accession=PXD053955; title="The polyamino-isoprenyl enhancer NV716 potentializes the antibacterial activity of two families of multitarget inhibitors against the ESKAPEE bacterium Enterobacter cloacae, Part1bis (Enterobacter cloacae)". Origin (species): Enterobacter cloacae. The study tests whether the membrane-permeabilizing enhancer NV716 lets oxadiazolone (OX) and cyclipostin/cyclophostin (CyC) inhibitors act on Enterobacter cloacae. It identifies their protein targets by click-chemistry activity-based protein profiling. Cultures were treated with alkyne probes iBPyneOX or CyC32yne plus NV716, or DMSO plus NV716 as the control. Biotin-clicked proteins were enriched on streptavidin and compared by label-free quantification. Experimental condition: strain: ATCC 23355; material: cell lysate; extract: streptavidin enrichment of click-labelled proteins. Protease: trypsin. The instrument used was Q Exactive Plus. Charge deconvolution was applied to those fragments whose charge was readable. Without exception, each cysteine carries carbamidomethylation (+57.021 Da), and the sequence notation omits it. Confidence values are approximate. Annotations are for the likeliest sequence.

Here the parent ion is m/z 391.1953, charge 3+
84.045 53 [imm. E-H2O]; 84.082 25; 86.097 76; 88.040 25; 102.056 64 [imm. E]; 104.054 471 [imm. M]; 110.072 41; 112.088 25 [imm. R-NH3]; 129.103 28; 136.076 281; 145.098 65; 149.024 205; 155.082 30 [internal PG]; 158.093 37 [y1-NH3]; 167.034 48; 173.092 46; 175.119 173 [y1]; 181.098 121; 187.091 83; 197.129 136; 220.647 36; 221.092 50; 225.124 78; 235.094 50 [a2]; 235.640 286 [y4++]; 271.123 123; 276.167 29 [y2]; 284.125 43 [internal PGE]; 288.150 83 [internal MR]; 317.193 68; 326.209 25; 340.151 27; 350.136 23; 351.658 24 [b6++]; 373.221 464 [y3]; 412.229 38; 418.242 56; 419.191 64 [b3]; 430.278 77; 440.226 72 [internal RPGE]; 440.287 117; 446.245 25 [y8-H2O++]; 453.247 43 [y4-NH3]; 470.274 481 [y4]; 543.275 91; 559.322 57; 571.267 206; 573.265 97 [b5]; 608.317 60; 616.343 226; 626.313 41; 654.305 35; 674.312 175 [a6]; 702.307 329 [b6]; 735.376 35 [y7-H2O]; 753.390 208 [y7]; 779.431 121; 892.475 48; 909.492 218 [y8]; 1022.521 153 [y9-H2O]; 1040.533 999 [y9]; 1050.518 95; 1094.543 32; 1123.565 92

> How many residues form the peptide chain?
The peptide has 10 residues.

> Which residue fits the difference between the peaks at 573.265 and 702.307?
The residue matching the gap of 129.042 is glutamate (E), residue mass 129.043.

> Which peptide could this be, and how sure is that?
- MMRPGEPPTR: high, 99%